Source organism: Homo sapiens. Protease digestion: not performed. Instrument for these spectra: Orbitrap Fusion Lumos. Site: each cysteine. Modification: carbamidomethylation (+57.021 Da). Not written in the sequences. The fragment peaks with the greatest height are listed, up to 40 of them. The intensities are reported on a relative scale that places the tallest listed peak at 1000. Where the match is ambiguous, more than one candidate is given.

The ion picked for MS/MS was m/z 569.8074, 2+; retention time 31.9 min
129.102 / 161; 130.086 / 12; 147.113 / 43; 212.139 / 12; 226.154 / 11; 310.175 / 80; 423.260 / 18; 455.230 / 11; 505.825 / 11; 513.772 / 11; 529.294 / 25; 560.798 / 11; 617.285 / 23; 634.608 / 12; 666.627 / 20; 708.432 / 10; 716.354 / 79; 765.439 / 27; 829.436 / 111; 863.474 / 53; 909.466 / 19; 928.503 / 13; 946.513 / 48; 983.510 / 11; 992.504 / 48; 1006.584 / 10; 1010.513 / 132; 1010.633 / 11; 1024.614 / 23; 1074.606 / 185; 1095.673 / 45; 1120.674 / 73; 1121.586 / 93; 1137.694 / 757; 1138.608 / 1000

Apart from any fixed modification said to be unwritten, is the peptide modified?
Modified: yes (oxidation on M2).

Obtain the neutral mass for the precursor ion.
In daltons, 1137.600, from (m/z − 1.00728) × 2.

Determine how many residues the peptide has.
Number of residues: 9.

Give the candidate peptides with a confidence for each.
KM[Oxidation]GFHVIYK
Assignment confidence: confident, 99%
Other contenders: none

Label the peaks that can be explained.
{"y1-H2O": 129.102, "y1-NH3": 130.086, "y1": 147.113, "b2-CH4SO": 212.139, "y2": 310.175, "y3": 423.260, "precursor-H2O^2": 560.798, "b5": 617.285, "b6": 716.354, "b7-CH4SO": 765.439, "b7": 829.436, "y7": 863.474, "b8-CH4SO": 928.503, "y8-CH4SO": 946.513, "b8": 992.504, "y8": 1010.513, "precursor": 1138.608}

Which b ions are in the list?
b5, b6, b7 and b8.

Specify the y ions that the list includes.
y1, y2, y3, y7 and y8.

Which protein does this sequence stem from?
Histone-lysine N-methyltransferase SETDB1 (SETDB1, Q15047), residues 620 to 628.